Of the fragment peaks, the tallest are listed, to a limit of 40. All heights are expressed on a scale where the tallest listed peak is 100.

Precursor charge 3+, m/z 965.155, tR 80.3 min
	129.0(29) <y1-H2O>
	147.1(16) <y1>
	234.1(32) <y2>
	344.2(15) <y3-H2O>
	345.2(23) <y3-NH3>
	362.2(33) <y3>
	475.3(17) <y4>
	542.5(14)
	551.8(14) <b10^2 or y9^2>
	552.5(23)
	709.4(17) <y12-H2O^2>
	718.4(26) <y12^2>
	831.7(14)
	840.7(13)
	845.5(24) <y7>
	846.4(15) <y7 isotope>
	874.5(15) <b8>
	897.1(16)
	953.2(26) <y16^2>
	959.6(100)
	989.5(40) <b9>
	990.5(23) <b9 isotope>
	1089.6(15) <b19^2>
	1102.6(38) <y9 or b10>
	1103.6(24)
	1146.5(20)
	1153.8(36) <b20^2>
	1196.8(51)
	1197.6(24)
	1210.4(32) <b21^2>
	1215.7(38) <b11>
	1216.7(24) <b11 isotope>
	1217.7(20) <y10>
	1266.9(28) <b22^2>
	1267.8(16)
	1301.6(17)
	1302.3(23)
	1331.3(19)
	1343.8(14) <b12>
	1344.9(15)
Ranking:
  STSLSRLEDLLQDSMDEKEQLIQSK (99%)
Intensity explained: 61%
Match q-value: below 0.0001
From protein: Microtubule-actin cross-linking factor 1, isoforms 1/2/3/4 (Macf1, Q9QXZ0)
Position in protein: 818-842
Species: Mus musculus

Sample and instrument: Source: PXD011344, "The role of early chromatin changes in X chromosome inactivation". The origin of the sample is Mus musculus. The sample: strain: TX1072 female embryonic stem cell line or derived clone; material: embryonic stem cell nuclear extract; extract: anti-FLAG immunoprecipitation, on-bead digest. The proteins underwent trypsin digestion. Mass spectrometer Orbitrap Fusion, fragmentation HCD. MS2 resolution: low (0.5 m/z tolerance).